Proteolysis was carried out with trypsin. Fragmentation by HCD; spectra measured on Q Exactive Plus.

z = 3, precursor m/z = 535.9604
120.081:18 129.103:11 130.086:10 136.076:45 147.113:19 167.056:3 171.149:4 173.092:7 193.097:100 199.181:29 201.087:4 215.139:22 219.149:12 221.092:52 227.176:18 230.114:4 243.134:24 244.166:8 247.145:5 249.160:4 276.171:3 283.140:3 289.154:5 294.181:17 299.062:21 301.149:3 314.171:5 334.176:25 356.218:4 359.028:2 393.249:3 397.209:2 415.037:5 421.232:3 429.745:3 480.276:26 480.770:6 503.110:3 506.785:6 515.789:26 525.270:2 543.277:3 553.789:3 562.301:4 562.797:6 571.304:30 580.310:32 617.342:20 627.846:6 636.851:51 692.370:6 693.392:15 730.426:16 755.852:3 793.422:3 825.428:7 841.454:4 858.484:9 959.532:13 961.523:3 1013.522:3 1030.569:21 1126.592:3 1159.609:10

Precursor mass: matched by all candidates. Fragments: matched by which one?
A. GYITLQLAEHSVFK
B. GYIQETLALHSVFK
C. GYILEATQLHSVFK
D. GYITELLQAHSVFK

Select C (GYILEATQLHSVFK). Matched ions (b and y): 10 for A, 11 for B, 17 for C and 10 for D.

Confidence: near certain, 99%
Fragment ions: imm F at 120.08; y1-H2O at 129.10; y1-NH3 at 130.09; imm Y at 136.08; y1 at 147.11; internal-AT at 173.09; a2 at 193.10; internal-IL-CO at 199.18; internal-EA at 201.09; internal-LE-CO at 215.14; internal-VF-CO at 219.15; b2 at 221.09; internal-IL at 227.18; internal-TQ at 230.11; internal-LE at 243.13; internal-VF at 247.15; y2-H2O at 276.17; internal-ATQ-H2O at 283.14; y2 at 294.18; internal-ATQ at 301.15; internal-LEA at 314.17; b3 at 334.18; internal-ILE at 356.22; y3 at 393.25; y7-NH3^2 at 421.23; y7^2 at 429.75; y9-H2O^2 at 506.79; y9^2 at 515.79; y10-H2O^2 at 571.30; y10^2 at 580.31; y5 at 617.34; y11-H2O^2 at 627.85; y11^2 at 636.85; y12^2 at 693.39; y6 at 730.43; y7-NH3 at 841.45; y7 at 858.48; y8 at 959.53; y9 at 1030.57; b10 at 1126.59; y10 at 1159.61